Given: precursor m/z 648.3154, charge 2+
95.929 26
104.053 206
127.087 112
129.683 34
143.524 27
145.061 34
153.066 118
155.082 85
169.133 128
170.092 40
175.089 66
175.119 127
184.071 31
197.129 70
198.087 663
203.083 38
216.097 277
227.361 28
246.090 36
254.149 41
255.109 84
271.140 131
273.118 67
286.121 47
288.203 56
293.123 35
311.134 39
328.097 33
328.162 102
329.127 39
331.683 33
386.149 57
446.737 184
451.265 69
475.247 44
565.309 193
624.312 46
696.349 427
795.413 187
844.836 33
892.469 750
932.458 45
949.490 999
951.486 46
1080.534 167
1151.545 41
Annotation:
y1 +R	175.119
y2 +L	288.203
y3 +Y	451.265
y4 +N	565.309
y5 +M	696.349
y6 +V	795.413
y7 +P	892.469
y7++	446.737
y8 +G	949.490
y8++	475.247
y9 +M	1080.534
b2 +GS	145.061
b3 +A	216.097
y8-NH3	932.458
b3-H2O	198.087
b4-H2O	329.127
b5-H2O	386.149
internal GP-CO	127.087
internal GP	155.082
internal PV-CO	169.133
internal AM-CO	175.089
internal PV	197.129
internal AM	203.083
internal MN	246.090
internal GPV	254.149
internal MGP	286.121
imm. M	104.053
Top candidate: GSAMGPVMNYLR
Confidence in the match: 0.99
Alternatives: none found
PTMs: none
Molecular formula: C55H90N16O16S2
Cleavages seen: 10 of 11
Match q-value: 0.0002
Protein: Coilin (COIL, Q8RWK8)
Residues: 592-603
Species: Arabidopsis thaliana
Observed mass: 1294.616 Da

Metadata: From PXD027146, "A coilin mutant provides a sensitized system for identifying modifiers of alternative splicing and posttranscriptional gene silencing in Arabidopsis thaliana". Species: Arabidopsis thaliana. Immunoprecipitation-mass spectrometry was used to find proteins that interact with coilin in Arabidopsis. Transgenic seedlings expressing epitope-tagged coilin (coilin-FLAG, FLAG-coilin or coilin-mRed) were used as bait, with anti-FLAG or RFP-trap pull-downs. Conditions of this sample: strain: Col-0; material: seedlings; time: 2 weeks old. Digest: trypsin. The spectra come from Q Exactive, and fragmentation was by HCD.